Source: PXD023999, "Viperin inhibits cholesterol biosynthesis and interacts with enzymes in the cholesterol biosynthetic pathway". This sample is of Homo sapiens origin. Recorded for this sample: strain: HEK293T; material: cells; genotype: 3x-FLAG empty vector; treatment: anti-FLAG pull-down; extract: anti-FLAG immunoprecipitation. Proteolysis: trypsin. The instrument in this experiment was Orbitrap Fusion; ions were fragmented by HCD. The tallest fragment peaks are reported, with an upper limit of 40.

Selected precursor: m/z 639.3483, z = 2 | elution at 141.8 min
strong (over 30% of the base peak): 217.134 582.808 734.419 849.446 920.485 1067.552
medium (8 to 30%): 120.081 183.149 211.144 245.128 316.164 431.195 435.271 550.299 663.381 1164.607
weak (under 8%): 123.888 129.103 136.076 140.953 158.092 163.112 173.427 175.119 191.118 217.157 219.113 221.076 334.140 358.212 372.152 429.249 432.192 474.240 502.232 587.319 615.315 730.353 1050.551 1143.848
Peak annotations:
ion	m/z
immonium F	120.081
y1-NH3	158.092
y1	175.119
a2	183.149
int. FA-CO	191.118
b2	211.144
int. PF-CO	217.134
int. FA	219.113
int. PF	245.128
int. PFA	316.164
int. FAD	334.140
b3	358.212
b4	429.249
int. PFAD	431.195
y3	435.271
int. PFADA	502.232
y4	550.299
y10++	582.808
a6	587.319
b6	615.315
y5	663.381
y6	734.419
y7	849.446
y8	920.485
y9	1067.552
y10	1164.607
Plausible peptides:
1. IPFADALDLFR (0.99)
Modified residues: none | Chemical formula: C61H92N14O16 | Calculated monoisotopic mass: 1276.6816 Da | Precursor mass error: +0.4 ppm | Intensity explained: 92% | Bonds covered: 9 of 10 | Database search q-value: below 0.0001 | Protein match: DNA primase large subunit (PRIM2, P49643) | Order taken from the database: L9-F10